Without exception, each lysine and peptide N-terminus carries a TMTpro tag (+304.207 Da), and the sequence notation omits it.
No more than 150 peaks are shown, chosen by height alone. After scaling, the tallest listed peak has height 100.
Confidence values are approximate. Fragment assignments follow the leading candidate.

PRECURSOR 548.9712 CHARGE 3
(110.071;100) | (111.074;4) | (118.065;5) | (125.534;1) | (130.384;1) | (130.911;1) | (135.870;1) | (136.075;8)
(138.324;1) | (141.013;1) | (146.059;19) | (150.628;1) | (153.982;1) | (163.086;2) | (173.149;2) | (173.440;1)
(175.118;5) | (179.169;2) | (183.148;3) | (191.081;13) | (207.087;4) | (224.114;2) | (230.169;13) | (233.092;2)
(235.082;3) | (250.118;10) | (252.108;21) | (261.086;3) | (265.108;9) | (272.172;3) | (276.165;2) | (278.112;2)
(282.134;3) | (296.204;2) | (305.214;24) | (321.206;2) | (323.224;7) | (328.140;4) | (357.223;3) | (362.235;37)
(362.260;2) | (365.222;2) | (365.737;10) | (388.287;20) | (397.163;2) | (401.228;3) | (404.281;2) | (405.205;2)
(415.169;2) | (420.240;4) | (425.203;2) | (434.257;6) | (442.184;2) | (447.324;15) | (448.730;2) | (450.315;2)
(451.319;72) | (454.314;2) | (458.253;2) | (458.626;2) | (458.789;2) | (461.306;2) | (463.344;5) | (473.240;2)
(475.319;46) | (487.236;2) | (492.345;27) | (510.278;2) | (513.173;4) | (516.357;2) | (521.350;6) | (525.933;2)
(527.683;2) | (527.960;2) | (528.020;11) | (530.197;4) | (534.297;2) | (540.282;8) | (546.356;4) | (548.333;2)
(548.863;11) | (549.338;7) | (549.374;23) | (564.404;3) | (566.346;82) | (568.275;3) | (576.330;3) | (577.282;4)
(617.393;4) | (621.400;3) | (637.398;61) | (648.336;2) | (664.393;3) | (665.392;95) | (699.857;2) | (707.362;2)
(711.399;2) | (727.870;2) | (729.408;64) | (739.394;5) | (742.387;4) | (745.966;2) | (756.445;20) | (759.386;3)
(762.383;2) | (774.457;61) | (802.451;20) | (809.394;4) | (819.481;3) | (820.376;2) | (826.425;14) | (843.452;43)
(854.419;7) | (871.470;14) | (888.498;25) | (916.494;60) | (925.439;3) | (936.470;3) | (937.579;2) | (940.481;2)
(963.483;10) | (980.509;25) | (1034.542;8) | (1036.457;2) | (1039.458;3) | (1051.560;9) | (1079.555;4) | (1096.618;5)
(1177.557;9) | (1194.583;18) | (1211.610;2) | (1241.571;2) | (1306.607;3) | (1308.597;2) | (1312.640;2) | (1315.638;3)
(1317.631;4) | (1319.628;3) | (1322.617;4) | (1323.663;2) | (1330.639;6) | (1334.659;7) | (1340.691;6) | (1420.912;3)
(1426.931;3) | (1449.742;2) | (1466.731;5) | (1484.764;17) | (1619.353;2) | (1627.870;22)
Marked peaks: 110.071: imm. H; 111.074: imm. H 13C; 136.075: imm. Y; 224.114: internal-HN-CO; 250.118: internal-NY-CO; 252.108: internal-HN; 278.112: internal-NY; 305.214: cleaved tag; 328.140: internal-W[Trp->Kynurenin]H; 362.235: b1; 415.169: internal-HNY; 442.184: internal-W[Trp->Kynurenin]HN; 447.324: a2; 451.319: y1; 475.319: b2; 530.197: internal-HNYD; 540.282: b6²⁺; 548.333: y2-H2O; 566.346: y2; 577.282: y6-NH3²⁺; 637.398: a3; 665.392: b3; 711.399: y3-H2O; 729.408: y3; 774.457: a4; 802.451: b4; 826.425: y4-NH3; 843.452: y4; 888.498: a5; 916.494: b5; 963.483: y5-NH3; 980.509: y5; 1051.560: a6; 1079.555: b6; 1177.557: b7-NH3; 1194.583: b7
Best hit: GIW[Trp->Kynurenin]HNYDK
Certainty: probable
Modified residues: oxidation to kynurenine on W3; Calculated monoisotopic mass: 1643.8917 Da; Explained intensity: 65%; Bonds covered: 7 of 7; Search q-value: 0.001; Protein match: Creatine kinase S-type, mitochondrial (Ckmt2, Q6P8J7); Residues: 250-257; Order not fixed by the main ion series: none

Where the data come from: This one is from Mus musculus. The sample: strain: C57BL/6J; genotype: wild type; mixed in run: ages 6, 15, 24 and 30 months. Digestion protease: trypsin. Instrument | Orbitrap Fusion Lumos.